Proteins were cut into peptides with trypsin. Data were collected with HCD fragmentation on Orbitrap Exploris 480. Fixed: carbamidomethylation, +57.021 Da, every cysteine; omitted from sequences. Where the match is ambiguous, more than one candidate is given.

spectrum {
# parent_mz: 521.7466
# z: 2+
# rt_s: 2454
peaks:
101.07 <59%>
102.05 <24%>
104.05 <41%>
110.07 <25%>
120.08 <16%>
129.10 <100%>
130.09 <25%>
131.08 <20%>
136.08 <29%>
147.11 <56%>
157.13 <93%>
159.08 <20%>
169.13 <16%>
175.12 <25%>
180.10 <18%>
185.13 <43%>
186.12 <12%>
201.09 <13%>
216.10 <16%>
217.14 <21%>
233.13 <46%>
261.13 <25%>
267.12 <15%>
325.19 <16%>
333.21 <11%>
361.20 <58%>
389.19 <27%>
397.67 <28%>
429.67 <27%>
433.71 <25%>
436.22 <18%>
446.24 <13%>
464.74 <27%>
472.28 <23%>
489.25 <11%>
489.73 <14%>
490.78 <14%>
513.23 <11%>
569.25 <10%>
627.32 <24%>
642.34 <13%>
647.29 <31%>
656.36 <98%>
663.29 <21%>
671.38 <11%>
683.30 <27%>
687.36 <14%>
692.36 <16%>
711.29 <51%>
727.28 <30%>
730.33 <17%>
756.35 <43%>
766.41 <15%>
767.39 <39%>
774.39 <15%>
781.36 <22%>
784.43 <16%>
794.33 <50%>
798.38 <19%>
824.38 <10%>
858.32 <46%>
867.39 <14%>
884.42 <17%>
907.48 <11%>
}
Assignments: [(129.10, "y1-H2O"), (101.07, "immonium Q"), (147.11, "y1"), (756.35, "y6"), (104.05, "immonium M"), (130.09, "y1-NH3"), (433.71, "y7-H2O^2+"), (627.32, "y5"), (102.05, "immonium E"), (159.08, "b2"), (131.08, "a2"), (884.42, "y7"), (120.08, "immonium F"), (692.36, "y6-CH4SO"), (867.39, "y7-NH3"), (333.21, "y3"), (513.23, "precursor-NH3^2+")]
Best hit: ASQEFM[Oxidation]SVK (99%)
Modified residues: oxidation on M6
Chemical formula: C44H71N11O16S
Calculated monoisotopic mass: 1041.4801 Da
Mass error: -1.4 ppm
Protein's organism: Bacteroides intestinalis
Order not shown by the fragments: A1-S2, F5-M6, S7-V8